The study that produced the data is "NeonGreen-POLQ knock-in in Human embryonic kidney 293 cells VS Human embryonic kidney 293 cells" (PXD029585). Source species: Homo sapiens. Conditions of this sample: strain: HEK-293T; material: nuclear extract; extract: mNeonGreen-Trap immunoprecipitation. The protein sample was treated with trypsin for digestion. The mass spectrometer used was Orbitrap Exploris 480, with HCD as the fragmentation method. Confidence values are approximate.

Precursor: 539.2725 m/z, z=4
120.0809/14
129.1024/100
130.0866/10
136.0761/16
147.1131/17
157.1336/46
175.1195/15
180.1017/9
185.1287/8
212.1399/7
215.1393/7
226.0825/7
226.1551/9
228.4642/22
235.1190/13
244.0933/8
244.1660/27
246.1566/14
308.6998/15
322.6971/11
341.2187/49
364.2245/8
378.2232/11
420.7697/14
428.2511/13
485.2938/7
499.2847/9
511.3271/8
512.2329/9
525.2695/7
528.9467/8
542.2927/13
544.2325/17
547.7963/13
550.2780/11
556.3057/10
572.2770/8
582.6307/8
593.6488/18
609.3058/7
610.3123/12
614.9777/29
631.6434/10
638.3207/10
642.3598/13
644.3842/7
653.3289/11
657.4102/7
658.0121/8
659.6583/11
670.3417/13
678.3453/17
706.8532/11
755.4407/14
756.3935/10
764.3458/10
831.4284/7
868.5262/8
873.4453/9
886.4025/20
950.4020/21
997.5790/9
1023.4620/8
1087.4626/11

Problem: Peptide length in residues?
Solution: Residue count: 18.

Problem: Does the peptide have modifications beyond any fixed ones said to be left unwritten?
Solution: No reportable modification.

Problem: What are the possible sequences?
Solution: RLKEDILENEDEQNSPPK, high

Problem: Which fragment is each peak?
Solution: y1-H2O at 129.1024, y1-NH3 at 130.0866, y1 at 147.1131, y2-H2O at 226.1551, y2 at 244.1660, y3 at 341.2187, b6++ at 378.2232, y4 at 428.2511, b8++ at 499.2847, y5-NH3 at 525.2695, y5 at 542.2927, b9-NH3++ at 547.7963, b9++ at 556.3057, b5 at 642.3598, y6-NH3 at 653.3289, b11++ at 678.3453, b6 at 755.4407, b7 at 868.5262, b8 at 997.5790

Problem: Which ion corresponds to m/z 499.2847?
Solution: m/z 499.2847 is labelled b8++, which refers to the first 8 residues (RLKEDILE), charge 2+.

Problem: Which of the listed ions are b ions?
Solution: b5, b6, b7, b8, b9 and b11.

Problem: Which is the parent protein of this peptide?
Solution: Sister chromatid cohesion protein PDS5 homolog B (PDS5B, Q9NTI5), residues 1269 to 1286.